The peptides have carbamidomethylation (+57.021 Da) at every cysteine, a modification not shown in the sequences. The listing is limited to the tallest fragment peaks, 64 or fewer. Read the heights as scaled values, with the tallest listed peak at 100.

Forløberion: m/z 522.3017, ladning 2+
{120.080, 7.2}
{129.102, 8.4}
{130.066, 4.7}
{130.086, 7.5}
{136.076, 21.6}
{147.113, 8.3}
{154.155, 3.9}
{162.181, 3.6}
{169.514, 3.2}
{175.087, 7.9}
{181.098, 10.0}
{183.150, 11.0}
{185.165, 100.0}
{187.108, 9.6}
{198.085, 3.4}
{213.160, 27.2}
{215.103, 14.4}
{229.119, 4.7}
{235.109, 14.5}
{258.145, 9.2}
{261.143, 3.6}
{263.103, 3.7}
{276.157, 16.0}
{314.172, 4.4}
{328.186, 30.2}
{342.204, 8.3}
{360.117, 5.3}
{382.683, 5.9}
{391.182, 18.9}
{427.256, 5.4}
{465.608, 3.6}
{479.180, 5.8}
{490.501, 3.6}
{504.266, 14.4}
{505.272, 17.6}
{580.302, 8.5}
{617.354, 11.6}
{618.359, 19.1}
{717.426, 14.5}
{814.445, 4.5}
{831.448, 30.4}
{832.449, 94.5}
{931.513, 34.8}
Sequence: IVDVLLDEK
Reliability: high
Also possible: -
Chemical formula: C47H82N10O16; Calculated monoisotopic mass: 1042.5910 Da; Precursor mass error: -2.1 ppm; Backbone bonds with an ion: 7 of 8; Organism: Aspergillus oryzae; Order not fixed by the main ion series: I1-V2
Ions assigned: y1-H2O 129.10, y1-NH3 130.09, y1 147.11, a2 185.17, internal-VD-CO 187.11, b2 213.16, internal-VD 215.10, internal-LD 229.12, y2-H2O 258.15, y2 276.16, internal-VDV 314.17, b3 328.19, internal-LLD 342.20, y3 391.18, b4 427.26, y4 504.27, y5 617.35, y7 831.45

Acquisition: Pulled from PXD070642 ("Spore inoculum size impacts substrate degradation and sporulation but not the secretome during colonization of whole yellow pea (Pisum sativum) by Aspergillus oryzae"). Species listed for the study: Lathyrus oleraceus and Aspergillus oryzae RIB40. Aqueous extracts of colonized peas; SDC lysis, TCEP/CAA reduction-alkylation, Lys-C/trypsin digestion, C18 cleanup; nanoLC C18 85 min gradient, Orbitrap Exploris 480 DDA HCD, technical triplicates. The sample: material: aqueous extract of colonized pea; time: 7 days; medium: whole yellow pea (solid-state fermentation). Peptides were produced with trypsin as the protease. Which instrument? Orbitrap Exploris 480.